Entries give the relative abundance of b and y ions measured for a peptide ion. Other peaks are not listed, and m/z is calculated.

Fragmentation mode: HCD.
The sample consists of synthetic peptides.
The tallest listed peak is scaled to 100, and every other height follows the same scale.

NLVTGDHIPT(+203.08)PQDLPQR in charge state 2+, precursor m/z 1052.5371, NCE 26
175.119 1 y1
228.134 5 b2
327.203 8 b3
400.230 14 y3
428.250 2 b4
513.314 51 y4
600.299 4 b6
628.341 1 y5
737.358 28 b7
752.891 3 y11 2+
850.442 100 b8
853.453 18 y7
889.439 6 y14 2+
938.974 6 y15 2+
947.495 1 b9
1251.622 4 b10
1254.632 33 y9
1367.717 2 y10
1591.760 10 b13
1704.844 2 b14
1777.871 1 y14

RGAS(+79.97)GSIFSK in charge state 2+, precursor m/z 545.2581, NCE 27
147.113 57 y1
214.130 9 b2
234.145 100 y2
285.167 6 b3
381.213 58 y3
452.165 5 b4
494.297 6 y4
581.329 5 y5
596.219 15 b6
638.351 27 y6
709.303 35 b7
856.371 49 b8
943.403 13 b9

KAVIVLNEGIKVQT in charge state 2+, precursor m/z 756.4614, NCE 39
120.066 14 y1
200.139 39 b2
248.124 29 y2
299.208 100 b3
347.193 4 y3
412.292 79 b4
475.287 50 y4
511.360 54 b5
588.372 4 y5
624.444 21 b6
645.393 7 y6
738.487 11 b7
867.530 7 b8
888.479 11 y8
924.551 21 b9
1001.563 4 y9
1037.635 18 b10
1100.631 4 y10

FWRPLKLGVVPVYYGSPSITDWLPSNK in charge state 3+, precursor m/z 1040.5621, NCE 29
261.156 9 y2
334.155 6 b2
348.188 9 y3
445.241 100 y4
490.256 24 b3
549.335 9 b9 2+
558.325 18 y5
587.309 6 b4
598.869 6 b10 2+
629.327 15 y11 2+
647.395 9 b11 2+
696.929 9 b12 2+
700.393 12 b5
744.404 15 y6
859.431 12 y7
932.019 6 b16 2+
960.479 18 y8
962.478 12 y17 2+
1097.662 12 b9
1160.595 9 y10
1188.641 6 b21 2+
1196.730 41 b10
1257.647 41 y11
1344.679 15 y12
1401.701 29 y13
1564.764 12 y14
1727.828 9 y15
1923.949 6 y17

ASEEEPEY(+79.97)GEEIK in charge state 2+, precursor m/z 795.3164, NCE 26
147.113 2 y1
159.076 3 b2
260.197 2 y2
288.119 4 b3
389.239 1 y3
417.162 12 b4
522.718 23 y8 2+
546.204 18 b5
575.304 6 y5
587.239 2 y9 2+
651.760 2 y10 2+
716.282 3 y11 2+
759.798 2 y12 2+
818.333 4 y6
947.376 2 y7
1015.329 2 b8
1044.429 100 y8
1173.471 11 y9
1302.514 4 y10

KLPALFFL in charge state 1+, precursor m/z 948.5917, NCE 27
242.186 2 b2
279.170 5 y2
339.239 1 b3
410.276 9 b4
426.239 4 y3
523.360 25 b5
539.323 3 y4
670.429 31 b6
707.413 100 y6
817.497 31 b7
820.497 12 y7

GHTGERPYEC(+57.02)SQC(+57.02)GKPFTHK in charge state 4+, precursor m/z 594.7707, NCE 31
147.113 25 y1
195.088 100 b2
284.172 16 y2
296.135 19 b3
315.174 5 y5 2+
385.219 7 y3
487.747 5 y8 2+
580.261 4 y14 3+
583.247 5 b15 3+
629.341 79 y5
637.765 9 b11 2+
664.621 4 b17 3+
675.308 7 y11 2+
694.316 26 y17 3+
701.794 12 b12 2+
727.998 54 y18 3+
743.990 12 b19 3+
781.809 8 b13 2+
810.320 11 b14 2+
814.457 14 y7
869.887 7 y14 2+
974.488 12 y8
1027.459 11 b9
1189.578 4 y10

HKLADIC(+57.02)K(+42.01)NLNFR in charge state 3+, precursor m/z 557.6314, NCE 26
175.119 9 y1
266.161 6 b2
283.158 7 b5 2+
322.187 16 y2
332.182 2 y5 2+
339.700 16 b6 2+
379.245 4 b3
417.235 16 y6 2+
419.716 10 b7 2+
436.230 45 y3
450.282 4 b4
497.250 42 y7 2+
504.768 27 b8 2+
549.314 43 y4
553.792 7 y8 2+
561.790 32 b9 2+
565.309 21 b5
618.332 18 b10 2+
663.357 100 y5
675.353 8 b11 2+
678.393 31 b6
703.366 3 y11 2+
748.888 4 b12 2+
767.414 5 y12 2+
833.463 65 y6
838.424 13 b7
993.493 29 y7
1008.530 5 b8
1106.578 1 y8
1122.572 3 b9
1221.604 1 y9

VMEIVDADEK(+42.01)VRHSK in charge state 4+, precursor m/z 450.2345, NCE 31
147.113 32 y1
231.116 52 b2
234.145 25 y2
360.159 100 b3
371.204 4 y3
398.743 14 y6 2+
463.264 30 y7 2+
473.243 36 b4
520.778 65 y8 2+
527.305 20 y4
556.296 58 y9 2+
613.810 92 y10 2+
626.373 21 y5
663.344 18 y11 2+
719.886 4 y12 2+
796.479 13 y6
925.521 5 y7
1040.548 4 y8